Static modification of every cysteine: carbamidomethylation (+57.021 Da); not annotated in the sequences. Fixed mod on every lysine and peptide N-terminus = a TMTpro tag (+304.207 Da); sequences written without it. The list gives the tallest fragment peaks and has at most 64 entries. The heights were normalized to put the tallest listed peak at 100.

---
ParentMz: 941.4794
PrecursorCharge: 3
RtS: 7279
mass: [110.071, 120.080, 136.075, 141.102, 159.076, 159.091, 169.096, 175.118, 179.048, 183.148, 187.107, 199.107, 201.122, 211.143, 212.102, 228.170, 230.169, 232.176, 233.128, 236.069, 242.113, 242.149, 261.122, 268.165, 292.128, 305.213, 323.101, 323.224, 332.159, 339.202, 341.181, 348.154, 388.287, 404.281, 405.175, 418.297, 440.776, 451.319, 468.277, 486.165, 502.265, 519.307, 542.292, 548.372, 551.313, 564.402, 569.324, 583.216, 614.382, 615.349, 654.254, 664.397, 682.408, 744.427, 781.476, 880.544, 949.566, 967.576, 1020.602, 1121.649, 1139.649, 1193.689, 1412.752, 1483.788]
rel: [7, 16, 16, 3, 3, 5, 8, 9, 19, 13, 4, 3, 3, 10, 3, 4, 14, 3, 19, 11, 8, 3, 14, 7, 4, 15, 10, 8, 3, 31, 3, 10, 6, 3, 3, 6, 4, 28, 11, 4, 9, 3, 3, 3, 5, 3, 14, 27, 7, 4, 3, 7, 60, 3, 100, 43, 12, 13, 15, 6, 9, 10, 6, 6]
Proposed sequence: YTIVVSATASDAAPLQYLAPYSGC
Est. probability: 99%
Error: -0.2 ppm
Backbone bonds with an ion: 15 of 23
From protein: ATP synthase F(1) complex subunit alpha, mitochondrial (Atp5f1a, Q03265)
Position in protein: 271-294
Observed mass: 2821.416 Da
Order not shown by the fragments: A7-T8, A9-D11, A13-L18
Fragment assignments: [(781.476, "b4"), (682.408, "b3"), (880.544, "b5"), (339.202, "internal-PLQ"), (583.216, "y5"), (179.048, "y1"), (233.128, "internal-PY-CO"), (136.075, "imm(Y)"), (305.213, "intact tag"), (1020.602, "b7-H2O"), (569.324, "b2"), (261.122, "internal-PY"), (183.148, "internal-PL-CO"), (967.576, "b6"), (949.566, "b6-H2O"), (468.277, "b1"), (236.069, "y2"), (323.101, "y3"), (211.143, "internal-PL"), (348.154, "internal-PYS"), (1139.649, "b8"), (502.265, "internal-PLQY"), (169.096, "internal-AP"), (664.397, "b3-H2O"), (1412.752, "b11"), (1483.788, "b12"), (1121.649, "b8-H2O"), (551.313, "b2-H2O"), (615.349, "internal-PLQYL"), (486.165, "y4"), (292.128, "internal-QY"), (187.107, "internal-VS"), (654.254, "y6"), (141.102, "internal-AP-CO"), (159.076, "internal-SA"), (242.149, "internal-LQ"), (332.159, "internal-APY"), (405.175, "internal-PYSG")]

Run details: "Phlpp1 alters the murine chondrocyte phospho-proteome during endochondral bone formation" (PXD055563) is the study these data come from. Sampled organism(s): Mus musculus. Conditions of this sample: material: chondrocytes; extract: total protein (unenriched); fraction: 11. Proteolysis: trypsin. The spectra were recorded on Orbitrap Fusion Lumos.